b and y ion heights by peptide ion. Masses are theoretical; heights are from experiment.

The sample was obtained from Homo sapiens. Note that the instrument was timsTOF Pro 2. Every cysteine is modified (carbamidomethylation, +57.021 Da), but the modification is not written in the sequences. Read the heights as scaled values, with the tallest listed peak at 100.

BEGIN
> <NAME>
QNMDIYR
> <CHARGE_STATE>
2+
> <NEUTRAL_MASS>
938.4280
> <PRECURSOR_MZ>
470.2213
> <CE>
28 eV
M/Z,RelativeIntensity,label
566.293,100,y_4
338.182,72,y_2
451.266,72,y_3
697.334,62,y_5
811.377,27,y_6
243.109,15,b_2
602.260,11,b_5
END

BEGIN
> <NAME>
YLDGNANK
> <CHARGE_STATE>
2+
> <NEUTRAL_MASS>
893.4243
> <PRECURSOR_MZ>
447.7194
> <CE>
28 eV
M/Z,RelativeIntensity,label
618.284,100,y_6
731.368,70,y_7
261.156,44,y_2
332.193,37,y_3
446.236,27,y_4
503.257,25,y_5
277.155,23,b_2
563.246,20,b_5
END

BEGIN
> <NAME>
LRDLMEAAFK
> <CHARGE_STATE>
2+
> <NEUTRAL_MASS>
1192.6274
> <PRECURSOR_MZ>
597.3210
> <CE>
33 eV
M/Z,RelativeIntensity,label
629.344,100,b_5
436.255,72,y_4
900.461,65,b_8
565.298,60,y_5
758.387,60,b_6
924.450,51,y_8
294.181,50,y_2
498.303,48,b_4
1047.529,45,b_9
829.424,38,b_7
270.192,37,b_2
696.339,28,y_6
365.218,12,y_3
END

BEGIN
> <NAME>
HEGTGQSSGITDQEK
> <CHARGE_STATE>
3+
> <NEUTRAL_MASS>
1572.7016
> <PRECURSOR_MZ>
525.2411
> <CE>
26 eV
M/Z,RelativeIntensity,label
482.199,100,b_5
610.258,65,b_6
276.155,56,y_2
528.241,54,b_11++
620.289,51,y_5
733.373,49,y_6
790.394,40,y_7
964.458,39,y_9
697.290,38,b_7
425.178,34,b_4
519.241,34,y_4
877.426,25,y_8
841.344,12,b_9
END

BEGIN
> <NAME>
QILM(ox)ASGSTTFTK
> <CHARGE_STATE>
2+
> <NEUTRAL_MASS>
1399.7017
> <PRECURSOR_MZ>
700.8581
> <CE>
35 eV
M/Z,RelativeIntensity,label
899.447,100,y_9
496.277,85,y_4
573.307,84,b_5
242.150,73,b_2
1046.482,73,y_10
395.229,71,y_3
597.324,65,y_5
828.410,60,y_8
741.378,42,y_7
1254.604,42,b_12
END

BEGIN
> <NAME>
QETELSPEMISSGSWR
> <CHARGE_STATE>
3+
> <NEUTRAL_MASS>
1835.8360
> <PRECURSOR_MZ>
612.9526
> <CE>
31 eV
M/Z,RelativeIntensity,label
679.316,100,y_6
601.283,84,b_5
618.788,78,y_11++
854.896,64,y_15++
923.440,62,y_8
505.252,57,y_4
592.284,56,y_5
914.410,39,b_8
688.315,35,b_6
1149.536,30,y_10
1045.451,18,b_9
792.400,17,y_7
END

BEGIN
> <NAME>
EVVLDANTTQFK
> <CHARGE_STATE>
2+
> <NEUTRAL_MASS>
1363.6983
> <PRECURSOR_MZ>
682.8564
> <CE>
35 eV
M/Z,RelativeIntensity,label
809.415,100,y_7
229.118,76,b_2
924.442,64,y_8
624.335,62,y_5
738.378,62,y_6
328.187,58,b_3
1037.526,42,y_9
523.287,40,y_4
422.240,38,y_3
294.181,38,y_2
556.298,22,b_5
842.425,16,b_8
741.378,10,b_7
441.271,8,b_4
1136.595,7,y_10
END

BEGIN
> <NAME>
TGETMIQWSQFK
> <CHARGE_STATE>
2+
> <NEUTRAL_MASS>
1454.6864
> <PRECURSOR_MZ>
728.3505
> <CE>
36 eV
M/Z,RelativeIntensity,label
288.119,100,b_3
695.351,93,y_5
422.240,74,y_3
520.207,73,b_5
509.272,69,y_4
294.181,49,y_2
389.167,49,b_4
947.429,44,b_8
936.494,43,y_7
823.410,35,y_6
633.291,33,b_6
1162.520,31,b_10
1168.582,25,y_9
761.350,16,b_7
1067.534,9,y_8
1297.625,7,y_10
END

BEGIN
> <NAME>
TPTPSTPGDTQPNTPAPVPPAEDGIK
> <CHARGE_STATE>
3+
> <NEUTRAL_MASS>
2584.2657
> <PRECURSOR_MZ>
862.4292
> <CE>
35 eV
M/Z,RelativeIntensity,label
413.719,100,y_8++
595.824,90,y_12++
826.430,71,y_8
751.896,65,y_15++
365.193,57,y_7++
511.779,54,y_10++
955.437,51,b_10
585.288,48,b_6
739.362,48,b_8
815.925,47,y_16++
729.378,44,y_7
317.218,42,y_3
646.348,42,y_13++
1001.000,27,y_20++
1022.552,26,y_10
300.155,24,b_3
484.240,23,b_5
397.208,22,b_4
682.341,22,b_7
1083.495,20,b_11
854.389,19,b_9
925.499,10,y_9
1190.642,10,y_12
1294.591,9,b_13
1395.639,9,b_14
END